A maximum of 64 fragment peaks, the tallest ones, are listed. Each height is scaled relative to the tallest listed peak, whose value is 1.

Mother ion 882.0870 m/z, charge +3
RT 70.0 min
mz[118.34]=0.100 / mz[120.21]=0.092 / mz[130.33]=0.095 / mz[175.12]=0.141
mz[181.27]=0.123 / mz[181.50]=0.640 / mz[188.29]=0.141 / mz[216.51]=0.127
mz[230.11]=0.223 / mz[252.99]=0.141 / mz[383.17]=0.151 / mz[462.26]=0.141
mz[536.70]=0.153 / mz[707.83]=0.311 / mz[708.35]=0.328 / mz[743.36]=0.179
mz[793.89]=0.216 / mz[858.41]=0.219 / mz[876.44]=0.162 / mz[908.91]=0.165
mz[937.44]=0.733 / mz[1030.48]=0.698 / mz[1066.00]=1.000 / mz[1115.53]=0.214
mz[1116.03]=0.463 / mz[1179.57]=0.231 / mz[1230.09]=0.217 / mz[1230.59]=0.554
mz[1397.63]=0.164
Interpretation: GQTGAVAWGTETAPSAPADVAEDMRR (firm, 99%)
Elemental formula: C110H174N34O40S
Calculated mass: 2643.2347 Da
Mass error: +1.7 ppm
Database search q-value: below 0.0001
Source protein: non-specific serine/threonine protein kinase (TGME49_229630, S8F350)
Residues: 3179-3204
Taxon: Toxoplasma gondii
Neutral mass: 2643.239 Da
Peak labels: 175.12 -> y1, 230.11 -> int QT, 462.26 -> y3, 707.83 -> y13++, 743.36 -> y14++, 793.89 -> y15++, 858.41 -> y16++, 876.44 -> y7, 937.44 -> y18++, 1030.48 -> y19++, 1066.00 -> y20++, 1115.53 -> y21++, 1116.03 -> y21++ isotope, 1179.57 -> y23++, 1230.09 -> y24++, 1230.59 -> b13, 1397.63 -> b15-NH3

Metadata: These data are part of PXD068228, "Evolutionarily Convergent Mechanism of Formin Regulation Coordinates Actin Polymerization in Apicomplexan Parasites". Species sampled: Toxoplasma gondii ME49. Recorded for this sample: strain: ME49; extract: in-gel tryptic digest. The peptides come from proteins digested with trypsin. MS/MS acquired on Orbitrap Eclipse.